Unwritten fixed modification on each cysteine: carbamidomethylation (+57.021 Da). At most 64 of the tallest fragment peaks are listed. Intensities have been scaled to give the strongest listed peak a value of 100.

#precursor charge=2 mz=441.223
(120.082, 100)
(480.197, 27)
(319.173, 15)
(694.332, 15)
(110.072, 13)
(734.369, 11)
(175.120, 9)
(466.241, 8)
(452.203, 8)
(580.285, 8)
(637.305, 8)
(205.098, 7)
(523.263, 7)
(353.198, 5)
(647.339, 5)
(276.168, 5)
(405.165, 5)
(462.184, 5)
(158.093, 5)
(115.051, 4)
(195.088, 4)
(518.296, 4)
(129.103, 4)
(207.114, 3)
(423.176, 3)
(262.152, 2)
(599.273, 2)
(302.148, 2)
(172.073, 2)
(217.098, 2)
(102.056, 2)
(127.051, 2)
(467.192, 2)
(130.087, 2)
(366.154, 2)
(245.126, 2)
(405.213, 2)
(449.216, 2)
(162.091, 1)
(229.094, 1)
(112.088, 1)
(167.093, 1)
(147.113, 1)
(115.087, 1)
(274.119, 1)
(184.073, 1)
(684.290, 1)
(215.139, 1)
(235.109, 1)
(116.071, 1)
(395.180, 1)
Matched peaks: 175.120 y1 | 276.168 y2 | 405.213 y3 | 518.296 y4 | 647.339 y5 | 734.369 y6 | 235.109 b2 | 158.093 y1-NH3 | 217.098 b2-H2O | 207.114 a2 | 102.056 imm E | 112.088 imm R-NH3 | 120.082 imm F
Putative peptide: FSEIETR
Certainty: 99%
Chemical formula: C38H60N10O14; Monoisotopic mass: 880.4290 Da; Bond coverage: 6 of 6; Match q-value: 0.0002; Precursor neutral mass: 880.431 Da
Probable second peptide in the scan: HGGGGGGFGGGGFGSR (3+), giving 195.088 b2 | 262.152 y2 | 319.173 y3 | 366.154 b5 | 423.176 b6 | 466.241 y4 | 480.197 b7 | 523.263 y5 | 580.285 y6 | 637.305 y7 | 684.290 b9 | 694.332 y8

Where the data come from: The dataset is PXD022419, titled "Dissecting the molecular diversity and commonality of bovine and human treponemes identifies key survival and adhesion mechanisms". Conditions of this sample: material: cell pellet. Cleavage enzyme: trypsin. These spectra were measured on Q Exactive.